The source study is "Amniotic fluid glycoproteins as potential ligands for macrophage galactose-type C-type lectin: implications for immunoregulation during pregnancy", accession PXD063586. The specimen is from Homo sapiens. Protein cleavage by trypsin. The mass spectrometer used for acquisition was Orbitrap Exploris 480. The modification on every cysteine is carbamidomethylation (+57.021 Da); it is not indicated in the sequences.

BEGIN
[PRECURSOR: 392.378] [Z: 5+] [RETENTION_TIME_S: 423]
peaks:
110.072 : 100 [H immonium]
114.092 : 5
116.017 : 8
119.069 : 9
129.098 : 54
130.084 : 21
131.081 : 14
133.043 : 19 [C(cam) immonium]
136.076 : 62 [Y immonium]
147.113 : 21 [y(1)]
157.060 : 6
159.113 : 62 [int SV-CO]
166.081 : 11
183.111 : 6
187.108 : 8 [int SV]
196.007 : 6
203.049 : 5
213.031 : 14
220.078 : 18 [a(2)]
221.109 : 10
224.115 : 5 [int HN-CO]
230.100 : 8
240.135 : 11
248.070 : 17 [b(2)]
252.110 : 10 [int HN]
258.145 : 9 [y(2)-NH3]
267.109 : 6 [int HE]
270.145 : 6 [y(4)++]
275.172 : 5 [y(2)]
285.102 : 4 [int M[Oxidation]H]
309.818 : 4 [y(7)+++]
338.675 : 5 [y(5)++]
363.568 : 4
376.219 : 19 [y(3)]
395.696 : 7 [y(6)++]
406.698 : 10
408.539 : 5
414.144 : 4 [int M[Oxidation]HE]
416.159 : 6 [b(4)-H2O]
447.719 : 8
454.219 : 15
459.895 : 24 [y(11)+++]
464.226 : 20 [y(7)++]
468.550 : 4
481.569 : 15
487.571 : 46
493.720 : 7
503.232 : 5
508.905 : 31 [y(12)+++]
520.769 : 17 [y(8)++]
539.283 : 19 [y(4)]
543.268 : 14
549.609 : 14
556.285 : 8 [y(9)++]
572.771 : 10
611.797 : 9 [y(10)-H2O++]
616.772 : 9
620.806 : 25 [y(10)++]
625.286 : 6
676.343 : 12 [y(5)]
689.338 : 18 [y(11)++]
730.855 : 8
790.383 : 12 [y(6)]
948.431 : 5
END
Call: SCSVM[Oxidation]HEALHNHYTQK, secure
Formula: C81H124N26O27S2 | Calculated monoisotopic mass: 1956.8571 Da | Cleavages seen: 13 of 15 | Observed mass: 1956.854 Da | Specificity: one end was not made by the enzyme | Residues the ladder does not order: S1-C2, S3-V4